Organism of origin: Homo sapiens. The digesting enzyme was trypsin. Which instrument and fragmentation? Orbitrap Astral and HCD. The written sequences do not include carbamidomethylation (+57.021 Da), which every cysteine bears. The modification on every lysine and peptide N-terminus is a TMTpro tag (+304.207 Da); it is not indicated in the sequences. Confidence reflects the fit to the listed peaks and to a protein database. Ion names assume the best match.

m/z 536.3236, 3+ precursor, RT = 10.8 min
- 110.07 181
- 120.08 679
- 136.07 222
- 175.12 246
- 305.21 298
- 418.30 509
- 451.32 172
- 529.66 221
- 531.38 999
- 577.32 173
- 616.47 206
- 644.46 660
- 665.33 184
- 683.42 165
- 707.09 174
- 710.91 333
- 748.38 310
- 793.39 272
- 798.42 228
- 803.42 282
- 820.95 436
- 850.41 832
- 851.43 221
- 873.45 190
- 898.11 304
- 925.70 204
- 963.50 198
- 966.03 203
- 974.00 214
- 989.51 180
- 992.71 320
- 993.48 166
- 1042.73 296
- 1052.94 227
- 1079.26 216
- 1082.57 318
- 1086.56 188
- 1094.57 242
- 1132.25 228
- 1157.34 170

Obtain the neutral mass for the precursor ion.
The calculation (m/z − 1.00728) × 3 returns 1605.949 Da.

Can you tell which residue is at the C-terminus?
It is arginine (R).

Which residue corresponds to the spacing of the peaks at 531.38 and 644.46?
The distance between the peaks is 113.08, which fits the residue mass of leucine or isoleucine (L/I), 113.08.

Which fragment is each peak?
- 175.12: y1+
- 665.33: y5+
- 793.39: y7+
- 850.41: y8+
- 963.50: y9+
- 418.30: b1+
- 531.38: b2+
- 644.46: b3+
- 616.47: a3+
- 136.07: immonium Y
- 305.21: tag ion

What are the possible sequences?
LLILGGANVNYR
Match confidence: near certain
Close rivals: -

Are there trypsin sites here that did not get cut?
None.

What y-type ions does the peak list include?
y1, y5, y7, y8 and y9.

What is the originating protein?
Protein TANC1 (TANC1, Q9C0D5), residues 918 to 929.

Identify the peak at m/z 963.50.
The ion observed at m/z 963.50 is y9+. It represents the last 9 residues (LGGANVNYR), charge 1+.